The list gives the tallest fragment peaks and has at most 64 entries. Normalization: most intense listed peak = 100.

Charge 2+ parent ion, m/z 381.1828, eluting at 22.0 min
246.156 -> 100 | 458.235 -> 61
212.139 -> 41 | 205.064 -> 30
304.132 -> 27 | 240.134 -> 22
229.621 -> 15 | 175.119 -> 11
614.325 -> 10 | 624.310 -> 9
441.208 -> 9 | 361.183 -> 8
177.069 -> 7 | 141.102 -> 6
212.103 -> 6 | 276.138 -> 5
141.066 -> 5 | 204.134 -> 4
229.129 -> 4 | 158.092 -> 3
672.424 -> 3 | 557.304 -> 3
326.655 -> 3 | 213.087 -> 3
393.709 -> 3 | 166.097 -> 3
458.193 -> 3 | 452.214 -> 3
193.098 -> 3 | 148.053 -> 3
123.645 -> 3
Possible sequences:
  M(+15.99)GVPDAR (confident)
Modified residues: oxidation on M1; Molecular formula: C30H52N10O11S; Explained intensity: 78%; Backbone bonds with an ion: 6 of 6; Organism: Marchantia polymorpha; Observed mass: 760.351 Da
Matched peaks: b(2)-CH4SO 141.066 | y(1)-NH3 158.092 | y(1) 175.119 | a(2) 177.069 | b(2) 205.064 | PD internal 213.087 | y(2)-NH3 229.129 | y(4)++ 229.621 | b(3)-CH4SO 240.134 | y(2) 246.156 | a(3) 276.138 | b(3) 304.132 | y(3) 361.183 | y(4)-NH3 441.208 | b(5)-CH4SO 452.214 | y(4) 458.235 | y(5) 557.304 | y(6) 614.325

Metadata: Sample origin: Marchantia polymorpha. Proteolysis: trypsin. The instrument in this experiment was Orbitrap Exploris 480; ions were fragmented by HCD.